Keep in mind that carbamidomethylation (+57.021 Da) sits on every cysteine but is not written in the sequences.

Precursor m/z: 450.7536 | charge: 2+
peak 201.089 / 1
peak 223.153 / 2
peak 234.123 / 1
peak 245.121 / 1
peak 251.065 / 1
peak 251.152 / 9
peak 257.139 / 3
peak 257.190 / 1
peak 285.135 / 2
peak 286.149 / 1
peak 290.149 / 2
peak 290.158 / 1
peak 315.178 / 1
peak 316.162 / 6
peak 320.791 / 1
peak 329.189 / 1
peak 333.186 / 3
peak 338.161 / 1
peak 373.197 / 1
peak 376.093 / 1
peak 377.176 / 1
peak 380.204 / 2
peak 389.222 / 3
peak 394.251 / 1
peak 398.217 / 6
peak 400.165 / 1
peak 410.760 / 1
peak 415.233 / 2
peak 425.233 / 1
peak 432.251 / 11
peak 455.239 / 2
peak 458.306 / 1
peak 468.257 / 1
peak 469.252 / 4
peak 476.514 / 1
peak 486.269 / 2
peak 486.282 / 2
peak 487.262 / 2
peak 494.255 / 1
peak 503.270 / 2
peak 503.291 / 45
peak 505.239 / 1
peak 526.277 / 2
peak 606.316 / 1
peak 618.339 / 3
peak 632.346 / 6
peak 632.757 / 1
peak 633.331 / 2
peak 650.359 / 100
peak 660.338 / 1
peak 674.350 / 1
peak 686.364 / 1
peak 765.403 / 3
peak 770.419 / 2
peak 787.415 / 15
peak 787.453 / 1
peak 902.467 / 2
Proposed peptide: LHFAVASR 99%
Mods: none
Molecular formula: C41H65N13O10
Monoisotopic mass: 899.4977 Da
Precursor mass error: -5.6 ppm
Share of listed intensity explained: 79%
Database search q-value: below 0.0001
Source protein: Protein disulfide-isomerase A3 (PDIA3, P38657)
Species: Bos taurus
Assignments: {"y3": 333.186, "y4": 432.251, "y5": 503.291, "y6": 650.359, "y7": 787.415, "b2": 251.152, "b3": 398.217, "b4": 469.252, "y2-NH3": 245.121, "y3-H2O": 315.178, "y3-NH3": 316.162, "y5-NH3": 486.269, "y6-H2O": 632.346, "y6-NH3": 633.331, "b3-H2O": 380.204, "a2": 223.153, "internal HF-CO": 257.139, "internal HF": 285.135, "internal HFAV": 455.239}

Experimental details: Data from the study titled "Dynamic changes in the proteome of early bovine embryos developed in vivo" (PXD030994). Sample species: Bos taurus. Recorded for this sample: strain: Holstein (donor dams); material: pooled embryos; setting: developed in vivo; time: 8-12 cell stage. The proteins had been digested by trypsin. Spectra from timsTOF Pro.